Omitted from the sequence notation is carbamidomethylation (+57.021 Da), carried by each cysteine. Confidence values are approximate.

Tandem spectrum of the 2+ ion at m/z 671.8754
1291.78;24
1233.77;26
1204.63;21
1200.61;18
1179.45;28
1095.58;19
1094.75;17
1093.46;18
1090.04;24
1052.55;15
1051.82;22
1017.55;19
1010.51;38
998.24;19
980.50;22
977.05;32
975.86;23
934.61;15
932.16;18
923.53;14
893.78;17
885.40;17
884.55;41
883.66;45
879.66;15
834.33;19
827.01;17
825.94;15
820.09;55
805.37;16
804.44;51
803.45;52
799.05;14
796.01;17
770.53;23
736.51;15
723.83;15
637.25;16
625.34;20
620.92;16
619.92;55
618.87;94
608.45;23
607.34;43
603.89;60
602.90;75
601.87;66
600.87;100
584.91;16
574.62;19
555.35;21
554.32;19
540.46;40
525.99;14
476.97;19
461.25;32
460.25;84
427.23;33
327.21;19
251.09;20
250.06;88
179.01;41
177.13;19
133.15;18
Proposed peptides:
* LALLEPVFPIAC (0.99)
Modifications: only the fixed ones
Calculated monoisotopic mass: 1341.7366 Da
Mass error: -0.3 ppm
Share of listed intensity explained: 26%
Bond coverage: 7 of 11
Protein match: M-phase phosphoprotein 8 (MPHOSPH8, Q99549)
Organism: Homo sapiens
Precursor neutral mass: 1341.736 Da
Specificity: one end was not made by the enzyme
Order not shown by the fragments: L1-E5
Labelled peaks:
1291.78;24 <n/a>
1233.77;26 <n/a>
1204.63;21 <n/a>
1200.61;18 <n/a>
1179.45;28 <n/a>
1095.58;19 <n/a>
1094.75;17 <n/a>
1093.46;18 <n/a>
1090.04;24 <n/a>
1052.55;15 <n/a>
1051.82;22 <n/a>
1017.55;19 <n/a>
1010.51;38 <n/a>
998.24;19 <n/a>
980.50;22 <b9>
977.05;32 <n/a>
975.86;23 <n/a>
934.61;15 <n/a>
932.16;18 <n/a>
923.53;14 <n/a>
893.78;17 <n/a>
885.40;17 <n/a>
884.55;41 <n/a>
883.66;45 <b8>
879.66;15 <n/a>
834.33;19 <n/a>
827.01;17 <n/a>
825.94;15 <n/a>
820.09;55 <n/a>
805.37;16 <n/a>
804.44;51 <n/a>
803.45;52 <y7>
799.05;14 <n/a>
796.01;17 <n/a>
770.53;23 <n/a>
736.51;15 <b7>
723.83;15 <n/a>
637.25;16 <b6>
625.34;20 <n/a>
620.92;16 <n/a>
619.92;55 <n/a>
618.87;94 <n/a>
608.45;23 <y5 13C>
607.34;43 <y5>
603.89;60 <n/a>
602.90;75 <n/a>
601.87;66 <n/a>
600.87;100 <n/a>
584.91;16 <n/a>
574.62;19 <n/a>
555.35;21 <n/a>
554.32;19 <n/a>
540.46;40 <b5>
525.99;14 <n/a>
476.97;19 <n/a>
461.25;32 <y4 13C>
460.25;84 <y4>
427.23;33 <n/a>
327.21;19 <n/a>
251.09;20 <n/a>
250.06;88 <y2>
179.01;41 <y1>
177.13;19 <n/a>
133.15;18 <n/a>

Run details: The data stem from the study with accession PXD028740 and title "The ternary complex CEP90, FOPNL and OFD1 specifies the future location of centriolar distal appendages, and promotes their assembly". This one is from Homo sapiens. Recorded for this sample: strain: HEK293 Flp-In T-REx; material: centrosome-nucleus complexes; extract: streptavidin pull-down (BioID). Proteolysis was carried out with trypsin. Spectra were recorded on Orbitrap Fusion using CID fragmentation. Fragments were measured at unit resolution, so match them within 0.5 m/z.